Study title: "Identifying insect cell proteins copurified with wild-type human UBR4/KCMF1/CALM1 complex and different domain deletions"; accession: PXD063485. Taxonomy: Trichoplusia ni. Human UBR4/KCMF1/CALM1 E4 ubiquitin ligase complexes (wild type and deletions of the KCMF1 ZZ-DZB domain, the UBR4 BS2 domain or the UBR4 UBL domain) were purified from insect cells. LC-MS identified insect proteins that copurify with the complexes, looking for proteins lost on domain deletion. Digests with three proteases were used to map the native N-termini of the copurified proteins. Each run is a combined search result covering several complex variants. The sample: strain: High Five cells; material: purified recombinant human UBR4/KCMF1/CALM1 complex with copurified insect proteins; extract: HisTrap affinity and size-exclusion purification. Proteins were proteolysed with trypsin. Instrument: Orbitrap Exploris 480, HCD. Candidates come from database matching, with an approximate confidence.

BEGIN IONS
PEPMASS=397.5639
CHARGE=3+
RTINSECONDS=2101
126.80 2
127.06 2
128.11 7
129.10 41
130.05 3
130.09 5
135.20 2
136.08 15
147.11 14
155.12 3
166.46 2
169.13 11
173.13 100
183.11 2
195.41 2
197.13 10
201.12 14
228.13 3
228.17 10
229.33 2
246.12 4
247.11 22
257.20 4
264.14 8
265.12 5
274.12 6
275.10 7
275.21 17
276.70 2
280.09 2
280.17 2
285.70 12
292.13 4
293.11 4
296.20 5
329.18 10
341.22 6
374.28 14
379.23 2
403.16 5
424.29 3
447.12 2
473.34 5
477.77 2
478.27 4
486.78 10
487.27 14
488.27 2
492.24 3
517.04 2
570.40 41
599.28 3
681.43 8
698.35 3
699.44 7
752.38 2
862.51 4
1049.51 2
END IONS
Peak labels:
129.10  y1-18
130.09  y1-17
136.08  immonium Y
147.11  y1
169.13  PV-28 internal
173.13  a2
183.11  b2-18
197.13  PV internal
201.12  b2
228.13  VQ internal
228.17  VK internal
257.20  y2-18
264.14  QY-28 internal
265.12  YE-28 internal
275.10  YE-18 internal
275.21  y2
285.70  y5^2
292.13  QY internal
293.11  YE internal
296.20  PVV internal
329.18  b3
341.22  y6-18^2
374.28  y3
424.29  PVVK internal
473.34  y4
486.78  y8-18^2
487.27  y8-17^2
492.24  b4
570.40  y5
681.43  y6-18
699.44  y6
862.51  y7
Assignment: TVQYEPVVKK
Confidence: 99%
Other contenders: -
Mods: none
Error: -0.7 ppm
Explained intensity: 82%
Protein's organism: Trichoplusia ni